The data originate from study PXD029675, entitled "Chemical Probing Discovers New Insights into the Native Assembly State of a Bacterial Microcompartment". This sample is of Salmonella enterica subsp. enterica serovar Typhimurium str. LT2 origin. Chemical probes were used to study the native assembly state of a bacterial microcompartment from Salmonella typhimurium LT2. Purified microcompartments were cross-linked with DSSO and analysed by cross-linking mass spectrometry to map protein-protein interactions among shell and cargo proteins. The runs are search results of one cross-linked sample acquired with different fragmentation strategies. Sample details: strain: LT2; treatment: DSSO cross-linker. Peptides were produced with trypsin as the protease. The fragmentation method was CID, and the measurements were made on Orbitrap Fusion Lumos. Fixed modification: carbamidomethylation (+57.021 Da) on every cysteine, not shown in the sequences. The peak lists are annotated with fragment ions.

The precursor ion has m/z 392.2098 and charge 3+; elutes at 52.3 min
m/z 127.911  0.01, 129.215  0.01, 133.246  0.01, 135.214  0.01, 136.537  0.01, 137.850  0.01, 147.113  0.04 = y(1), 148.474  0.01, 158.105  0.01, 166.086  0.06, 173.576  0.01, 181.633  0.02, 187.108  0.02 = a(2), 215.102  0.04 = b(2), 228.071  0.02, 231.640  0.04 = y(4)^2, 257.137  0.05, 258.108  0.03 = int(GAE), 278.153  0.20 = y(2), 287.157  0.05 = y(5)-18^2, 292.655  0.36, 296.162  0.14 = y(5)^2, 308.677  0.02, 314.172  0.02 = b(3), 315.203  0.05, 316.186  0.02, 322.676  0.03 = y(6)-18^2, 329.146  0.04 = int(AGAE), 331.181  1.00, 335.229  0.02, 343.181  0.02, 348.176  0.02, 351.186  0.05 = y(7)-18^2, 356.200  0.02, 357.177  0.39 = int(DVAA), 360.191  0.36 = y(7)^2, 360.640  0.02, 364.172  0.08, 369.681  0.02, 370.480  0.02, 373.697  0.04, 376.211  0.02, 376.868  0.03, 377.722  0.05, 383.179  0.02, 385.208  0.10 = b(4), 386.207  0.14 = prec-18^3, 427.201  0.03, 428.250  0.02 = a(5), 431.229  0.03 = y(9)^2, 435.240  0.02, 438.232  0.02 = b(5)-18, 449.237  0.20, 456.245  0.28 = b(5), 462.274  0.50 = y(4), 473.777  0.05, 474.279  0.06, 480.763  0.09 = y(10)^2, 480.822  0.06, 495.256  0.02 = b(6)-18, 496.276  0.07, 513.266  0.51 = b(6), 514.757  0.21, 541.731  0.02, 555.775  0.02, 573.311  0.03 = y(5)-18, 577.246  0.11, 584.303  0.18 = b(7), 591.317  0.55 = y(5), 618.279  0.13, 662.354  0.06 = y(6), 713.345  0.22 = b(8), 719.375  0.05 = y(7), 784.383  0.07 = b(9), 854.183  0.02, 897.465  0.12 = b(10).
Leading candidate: VDVAAGAEAIMK
Estimated probability: 0.99
Mods: none | Mass error: +1.0 ppm | Bond coverage: 10 of 11 | Stretches of unproven order: V1-D2